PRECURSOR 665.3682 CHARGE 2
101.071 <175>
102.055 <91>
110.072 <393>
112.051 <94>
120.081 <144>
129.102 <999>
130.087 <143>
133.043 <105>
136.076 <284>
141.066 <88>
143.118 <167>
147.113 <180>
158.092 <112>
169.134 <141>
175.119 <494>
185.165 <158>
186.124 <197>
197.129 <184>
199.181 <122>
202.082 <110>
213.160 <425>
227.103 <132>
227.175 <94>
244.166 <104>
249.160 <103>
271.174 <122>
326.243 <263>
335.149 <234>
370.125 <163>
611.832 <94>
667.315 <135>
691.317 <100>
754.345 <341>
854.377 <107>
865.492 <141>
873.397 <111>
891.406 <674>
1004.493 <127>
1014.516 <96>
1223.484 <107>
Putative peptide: VLLIHSGGYSQR - 99%
PTMs: none
Formula: C59H96N18O17
Monoisotopic mass: 1328.7201 Da
Intensity explained: 50%
Bonds covered: 6 of 11
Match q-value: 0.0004
Source protein: Fucose-1-phosphate guanylyltransferase (Fpgt, G5E8F4)
Position in protein: 101-112
Organism: Mus musculus
Observed mass: 1328.722 Da
Explained peaks: 175.119 y1 +R; 667.315 y6; 754.345 y7 +S; 891.406 y8 +H; 1004.493 y9 +I; 213.160 b2 +VL; 326.243 b3 +L; 158.092 y1-17; 873.397 y8-18; 185.165 a2; 199.181 internal LL-28; 202.082 internal SGG; 227.175 internal LL; 101.071 imm(Q); 110.072 imm(H); 136.076 imm(Y)

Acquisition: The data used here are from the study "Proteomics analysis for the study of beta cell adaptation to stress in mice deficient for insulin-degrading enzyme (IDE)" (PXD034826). Derived from Mus musculus. Islets (~100 per mouse) lysed in RIPA, ethanol-precipitated, reduced/alkylated (TCEP/CAA), trypsin digested; nanoLC on 50 cm C18 column, 180 min gradient, Q Exactive Plus, top-10 data-dependent HCD, triplicate injections. Experimental condition: strain: NOD; material: pancreatic islets. The proteins were cleaved with trypsin. Multiply charged fragments may be listed at their singly charged m/z, since the data were charge-deconvoluted.